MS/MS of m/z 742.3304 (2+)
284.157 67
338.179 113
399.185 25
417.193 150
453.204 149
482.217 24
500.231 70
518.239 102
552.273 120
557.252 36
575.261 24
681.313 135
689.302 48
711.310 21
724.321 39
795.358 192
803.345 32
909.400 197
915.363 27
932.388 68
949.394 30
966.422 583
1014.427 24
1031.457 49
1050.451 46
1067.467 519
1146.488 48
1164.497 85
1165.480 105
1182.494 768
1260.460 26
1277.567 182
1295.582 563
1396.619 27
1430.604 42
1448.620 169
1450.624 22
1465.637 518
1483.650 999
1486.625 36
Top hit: STIDTGNNEVDYR (prob. 99%)
Modifications: none | Calculated monoisotopic mass: 1482.6587 Da | Mass error: -8.4 ppm | Backbone bonds with an ion: 11 of 12 | Source protein: Calmodulin (PDIGIT_LOCUS8672, A0A9W4UFP1) | Residues: 119-131 | Species: Periconia digitata | Residues whose order the peaks leave open: Y12-R13
Peak identities: [(338.179, "y2"), (453.204, "y3"), (552.273, "y4"), (681.313, "y5"), (795.358, "y6"), (909.400, "y7"), (966.422, "y8"), (1067.467, "y9"), (1182.494, "y10"), (1295.582, "y11"), (1396.619, "y12"), (417.193, "b4"), (518.239, "b5"), (575.261, "b6"), (689.302, "b7"), (803.345, "b8"), (932.388, "b9"), (1031.457, "b10"), (1146.488, "b11"), (949.394, "y8-NH3"), (1050.451, "y9-NH3"), (1164.497, "y10-H2O"), (1165.480, "y10-NH3"), (1277.567, "y11-H2O"), (284.157, "b3-H2O"), (399.185, "b4-H2O"), (500.231, "b5-H2O"), (557.252, "b6-H2O"), (915.363, "b9-NH3"), (1014.427, "b10-NH3"), (1483.650, "precursor")]

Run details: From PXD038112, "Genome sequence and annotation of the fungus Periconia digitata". Taxon: Periconia digitata. Proteins were cut into peptides with trypsin. The spectra were recorded on timsTOF Pro.